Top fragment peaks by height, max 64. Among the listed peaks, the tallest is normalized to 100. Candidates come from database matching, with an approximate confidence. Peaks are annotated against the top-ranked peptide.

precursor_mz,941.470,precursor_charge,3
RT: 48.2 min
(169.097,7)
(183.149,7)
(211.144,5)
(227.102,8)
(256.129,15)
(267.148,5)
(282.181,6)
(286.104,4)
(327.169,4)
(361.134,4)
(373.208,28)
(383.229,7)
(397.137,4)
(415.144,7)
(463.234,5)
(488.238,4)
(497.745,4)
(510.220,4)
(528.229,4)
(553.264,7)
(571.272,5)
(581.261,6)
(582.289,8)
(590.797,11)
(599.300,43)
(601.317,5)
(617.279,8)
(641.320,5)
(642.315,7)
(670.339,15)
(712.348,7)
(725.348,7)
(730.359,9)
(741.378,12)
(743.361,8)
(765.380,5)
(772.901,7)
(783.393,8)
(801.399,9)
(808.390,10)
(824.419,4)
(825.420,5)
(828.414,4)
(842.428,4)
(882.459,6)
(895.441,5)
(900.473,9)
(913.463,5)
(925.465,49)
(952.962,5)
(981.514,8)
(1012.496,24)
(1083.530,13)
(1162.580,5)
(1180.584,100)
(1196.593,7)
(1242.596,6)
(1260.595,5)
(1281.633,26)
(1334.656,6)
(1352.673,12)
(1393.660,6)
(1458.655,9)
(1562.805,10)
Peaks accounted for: 373.208 -> y3 +PEK; 599.300 -> y5 +PE; 670.339 -> y6 +A; 741.378 -> y7 +A; 828.414 -> y8 +S; 925.465 -> y9 +P; 463.234 -> y9++; 1012.496 -> y10 +S; 1083.530 -> y11 +A; 1180.584 -> y12 +P; 590.797 -> y12++; 1281.633 -> y13 +T; 641.320 -> y13++; 1352.673 -> y14 +A; 1562.805 -> y16 +PL; 825.420 -> y17++ +S; 617.279 -> b6; 730.359 -> b7 +L; 801.399 -> b8 +A; 900.473 -> b9 +V; 1260.595 -> b13; 497.745 -> y10-H2O++; 1162.580 -> y12-H2O; 582.289 -> y12-NH3++; 1334.656 -> y14-H2O; 772.901 -> y16-H2O++; 952.962 -> y20-H2O++; 415.144 -> b4-H2O; 528.229 -> b5-H2O; 712.348 -> b7-H2O; 783.393 -> b8-H2O; 882.459 -> b9-H2O; 1242.596 -> b13-H2O; 169.097 -> int(PA); 183.149 -> int(PL-CO); 211.144 -> int(PL); 227.102 -> int(PE); 256.129 -> int(PAS); 282.181 -> int(PLA); 327.169 -> int(PSAA); 361.134 -> int(GSES); 383.229 -> int(PLAT); 553.264 -> int(PSAAPE)
First choice: EDSTLALAVGSESPLATPASPSAAPEPEK
Match confidence: very high
Formula: C121H196N30O47
Calculated mass: 2821.3869 Da
Matched intensity: 82%
Species: Homo sapiens
Neutral mass: 2821.388 Da

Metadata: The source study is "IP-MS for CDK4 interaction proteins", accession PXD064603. Sampled organism(s): Homo sapiens. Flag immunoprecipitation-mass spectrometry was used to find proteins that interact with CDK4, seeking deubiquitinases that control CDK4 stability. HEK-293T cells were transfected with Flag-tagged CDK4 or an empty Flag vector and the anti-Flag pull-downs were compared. Sample conditions: strain: HEK-293T; material: cells; genotype: Flag-CDK4 overexpression; treatment: anti-Flag immunoprecipitation; time: 48 h after transfection; extract: Flag M2-agarose pull-down, SDS-PAGE. Digestion protease: trypsin. Instrument used: Orbitrap Fusion Lumos. Fragmentation used: HCD.